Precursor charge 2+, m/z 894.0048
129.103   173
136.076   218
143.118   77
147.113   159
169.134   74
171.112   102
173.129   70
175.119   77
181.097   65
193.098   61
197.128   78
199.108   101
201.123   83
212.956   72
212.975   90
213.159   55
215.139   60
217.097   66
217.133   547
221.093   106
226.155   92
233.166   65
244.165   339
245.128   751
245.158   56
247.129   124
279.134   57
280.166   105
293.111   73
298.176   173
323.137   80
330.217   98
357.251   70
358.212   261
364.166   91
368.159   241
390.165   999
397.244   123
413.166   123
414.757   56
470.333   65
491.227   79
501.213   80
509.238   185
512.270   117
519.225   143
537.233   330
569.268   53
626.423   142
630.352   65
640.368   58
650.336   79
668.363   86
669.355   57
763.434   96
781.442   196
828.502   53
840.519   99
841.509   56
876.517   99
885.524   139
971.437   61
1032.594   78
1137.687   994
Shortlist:
#1 [Formyl]-TYPFLPTVVDGVLLPK	0.85
Mods: formylation on the N-terminus; Formula: C87H135N17O23; Precursor error: +1.9 ppm; Intensity explained: 50%; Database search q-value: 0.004
Fragment assignments: b3 390.165, y11 1137.687, y2 244.165, b4 537.233, internal PFL 358.212, imm. Y 136.076, a4 509.238, y1-H2O 129.103, internal PTV 298.176, y1 147.113, b4-H2O 519.225, y6 626.423, internal PTVV 397.244, internal PTVVD 512.270, internal PTV-H2O 280.166, y8 840.519, y2-H2O 226.155, b2 293.111, y3 357.251, y4 470.333

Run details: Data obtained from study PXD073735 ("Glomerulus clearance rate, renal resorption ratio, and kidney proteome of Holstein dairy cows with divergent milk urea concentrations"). Sample organism: Bos taurus. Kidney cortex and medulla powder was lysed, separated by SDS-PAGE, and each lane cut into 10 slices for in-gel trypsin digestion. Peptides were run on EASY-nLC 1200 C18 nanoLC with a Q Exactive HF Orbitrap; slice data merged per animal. Protein digestion was performed with trypsin. Note that the instrument was Q Exactive HF.